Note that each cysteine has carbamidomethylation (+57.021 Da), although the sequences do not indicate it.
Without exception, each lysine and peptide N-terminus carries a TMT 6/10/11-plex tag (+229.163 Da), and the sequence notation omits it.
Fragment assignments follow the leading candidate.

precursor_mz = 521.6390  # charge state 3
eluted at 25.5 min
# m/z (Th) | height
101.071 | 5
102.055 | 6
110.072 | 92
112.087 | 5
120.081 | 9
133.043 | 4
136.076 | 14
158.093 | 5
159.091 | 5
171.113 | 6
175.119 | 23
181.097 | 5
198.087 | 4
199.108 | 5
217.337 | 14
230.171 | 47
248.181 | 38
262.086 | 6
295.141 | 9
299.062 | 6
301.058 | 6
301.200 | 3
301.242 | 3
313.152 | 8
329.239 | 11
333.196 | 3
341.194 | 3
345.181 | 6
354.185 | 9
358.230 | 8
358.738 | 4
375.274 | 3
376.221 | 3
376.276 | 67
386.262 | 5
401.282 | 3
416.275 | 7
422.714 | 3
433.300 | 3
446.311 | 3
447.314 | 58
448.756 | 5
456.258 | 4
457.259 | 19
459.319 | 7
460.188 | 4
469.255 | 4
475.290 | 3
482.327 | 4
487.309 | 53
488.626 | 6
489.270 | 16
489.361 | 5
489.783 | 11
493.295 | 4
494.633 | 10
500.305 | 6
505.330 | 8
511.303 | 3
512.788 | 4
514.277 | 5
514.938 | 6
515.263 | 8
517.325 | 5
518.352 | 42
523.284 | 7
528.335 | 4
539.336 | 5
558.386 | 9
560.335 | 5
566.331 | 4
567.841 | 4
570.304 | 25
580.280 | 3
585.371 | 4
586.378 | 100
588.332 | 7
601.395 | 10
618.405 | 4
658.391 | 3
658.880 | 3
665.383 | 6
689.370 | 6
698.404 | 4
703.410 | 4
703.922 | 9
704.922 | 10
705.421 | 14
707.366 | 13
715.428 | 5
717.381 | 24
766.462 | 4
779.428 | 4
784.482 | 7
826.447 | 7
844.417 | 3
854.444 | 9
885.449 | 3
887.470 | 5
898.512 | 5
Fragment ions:
y1 +K	376.28
y2 +A	447.31
y3 +A	518.35
y4 +M(ox)	665.38
y4(2+)	333.20
y5 +N	779.43
y7(2+) +PT	489.27
b1 +V	329.24
b2 +S	416.28
b3 +A	487.31
b4 +V	586.38
b6 +PT	784.48
b7 +N	898.51
y4-CH4SO(2+)	301.20
y5-CH4SO	715.43
b6-H2O	766.46
a1	301.24
a3	459.32
a4	558.39
prec-CH4SO(3+)	500.31
PTN-H2O internal	295.14
PTN internal	313.15
PTNM(ox) internal	460.19
tag ion	230.17
Best candidate: VSAVPTNM(ox)AAK
Conf.: firm
Molecular formula: C62[13C]8H121N15[15N]2O20S; Calculated monoisotopic mass: 1561.8904 Da; Intensity explained: 44%; Protein match: Zinc finger RNA-binding protein (Zfr, Q562A2); Location: 483-493; Organism: Rattus norvegicus; Observed mass: 1561.895 Da

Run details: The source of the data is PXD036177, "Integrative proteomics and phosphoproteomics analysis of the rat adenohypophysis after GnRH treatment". The analysed material came from Rattus norvegicus. Sample conditions: material: adenohypophysis; multiplexed conditions: negative control and GnRH (gonadorelin) treated. The sample was digested using trypsin. Spectra were recorded on Q Exactive HF using HCD fragmentation.